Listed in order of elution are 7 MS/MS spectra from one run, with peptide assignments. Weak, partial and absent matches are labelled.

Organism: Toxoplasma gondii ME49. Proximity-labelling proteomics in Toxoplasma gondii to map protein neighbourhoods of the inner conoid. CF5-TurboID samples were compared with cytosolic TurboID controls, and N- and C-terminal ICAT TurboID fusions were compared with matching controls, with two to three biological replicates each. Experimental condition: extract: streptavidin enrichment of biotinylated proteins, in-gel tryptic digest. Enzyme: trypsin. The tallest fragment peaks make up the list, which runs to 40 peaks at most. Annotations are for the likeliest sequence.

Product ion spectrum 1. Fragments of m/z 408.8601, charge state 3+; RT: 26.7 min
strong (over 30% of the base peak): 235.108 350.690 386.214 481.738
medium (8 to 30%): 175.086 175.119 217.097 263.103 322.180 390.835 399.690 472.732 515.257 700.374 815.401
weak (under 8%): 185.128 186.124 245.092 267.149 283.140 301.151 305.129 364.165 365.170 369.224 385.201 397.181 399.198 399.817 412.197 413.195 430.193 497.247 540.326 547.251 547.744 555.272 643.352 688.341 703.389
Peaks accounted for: none made
Likeliest peptide: not identified

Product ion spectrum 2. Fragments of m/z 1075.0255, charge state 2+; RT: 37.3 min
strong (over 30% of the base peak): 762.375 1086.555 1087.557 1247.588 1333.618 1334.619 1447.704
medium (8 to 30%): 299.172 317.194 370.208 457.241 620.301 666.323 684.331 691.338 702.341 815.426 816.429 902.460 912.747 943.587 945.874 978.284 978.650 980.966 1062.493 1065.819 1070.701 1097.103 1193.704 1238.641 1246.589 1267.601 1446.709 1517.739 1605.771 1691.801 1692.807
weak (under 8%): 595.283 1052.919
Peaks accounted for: 317.194: y3 | 620.301: y6 | 691.338: y7 | 762.375: y8 | 1086.555: y12 | 1246.589: y13 | 1333.618: y14 | 1446.709: y15 | 1517.739: y16 | 1691.801: y18 | 299.172: b3 | 370.208: b4 | 457.241: b5 | 702.341: b8 | 815.426: b9 | 902.460: b10 | 1062.493: b11 | 684.331: b8-H2O | 816.429: b9 M+1 | 1087.557: y12 M+1 | 1247.588: y13 M+1 | 1334.619: y14 M+1 | 1447.704: y15 M+1 | 1692.807: y18 M+1
Likeliest peptide: AVQASSSALSC[Carbamidomethyl]PGAVAASSEAAR picked at isotope +1 (90%)

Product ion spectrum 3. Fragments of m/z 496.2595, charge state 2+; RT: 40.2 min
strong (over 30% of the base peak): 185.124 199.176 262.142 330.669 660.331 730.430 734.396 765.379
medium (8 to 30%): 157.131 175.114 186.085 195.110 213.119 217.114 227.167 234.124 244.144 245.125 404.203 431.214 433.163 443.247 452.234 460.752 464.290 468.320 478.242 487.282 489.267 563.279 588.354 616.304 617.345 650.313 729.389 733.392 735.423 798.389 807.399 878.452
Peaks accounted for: none made
Likeliest peptide: no reliable match

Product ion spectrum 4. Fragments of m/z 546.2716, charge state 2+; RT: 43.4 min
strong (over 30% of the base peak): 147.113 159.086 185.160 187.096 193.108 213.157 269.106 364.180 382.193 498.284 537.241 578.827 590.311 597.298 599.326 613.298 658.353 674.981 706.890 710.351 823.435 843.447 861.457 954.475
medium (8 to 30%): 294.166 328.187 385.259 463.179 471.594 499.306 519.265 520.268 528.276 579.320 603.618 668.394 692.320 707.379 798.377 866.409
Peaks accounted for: 147.113: y1
Likeliest peptide: SPSNSASEKGK (35%)

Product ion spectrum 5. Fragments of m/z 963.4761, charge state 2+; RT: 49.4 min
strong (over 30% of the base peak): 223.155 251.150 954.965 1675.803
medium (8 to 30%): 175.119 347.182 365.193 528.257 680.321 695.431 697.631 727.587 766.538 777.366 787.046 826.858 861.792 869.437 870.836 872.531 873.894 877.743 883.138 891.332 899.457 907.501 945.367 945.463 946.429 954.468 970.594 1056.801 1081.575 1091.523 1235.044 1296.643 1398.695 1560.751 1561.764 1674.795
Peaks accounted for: 175.119: y1 | 1296.643: y11 | 1560.751: y13 | 1674.795: y14 | 251.150: b2 | 365.193: b3 | 528.257: b4 | 946.429: b8 | 347.182: b3-H2O | 223.155: a2 | 954.468: precursor-NH3++ | 954.965: precursor-NH3++ M+1 | 1561.764: y13 M+1 | 1675.803: y14 M+1
Likeliest peptide: HLNYTSETSVLQFTER picked at isotope +1 (90%)

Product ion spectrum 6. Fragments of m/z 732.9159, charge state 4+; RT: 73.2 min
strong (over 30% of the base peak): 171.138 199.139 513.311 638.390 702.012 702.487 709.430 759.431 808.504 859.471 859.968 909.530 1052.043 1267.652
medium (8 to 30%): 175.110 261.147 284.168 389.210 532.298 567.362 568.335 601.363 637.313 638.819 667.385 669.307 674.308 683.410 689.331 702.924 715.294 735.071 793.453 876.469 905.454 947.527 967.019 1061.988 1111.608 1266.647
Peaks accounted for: none made
Likeliest peptide: unidentified

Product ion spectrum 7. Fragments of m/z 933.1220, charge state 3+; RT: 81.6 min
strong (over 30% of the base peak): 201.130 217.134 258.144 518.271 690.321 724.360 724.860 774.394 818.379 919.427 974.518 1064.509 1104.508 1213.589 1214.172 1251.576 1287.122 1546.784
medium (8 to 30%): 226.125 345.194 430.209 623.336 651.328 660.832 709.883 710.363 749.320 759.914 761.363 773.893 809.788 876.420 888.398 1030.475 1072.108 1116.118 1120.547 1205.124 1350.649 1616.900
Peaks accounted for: none made
Likeliest peptide: not identified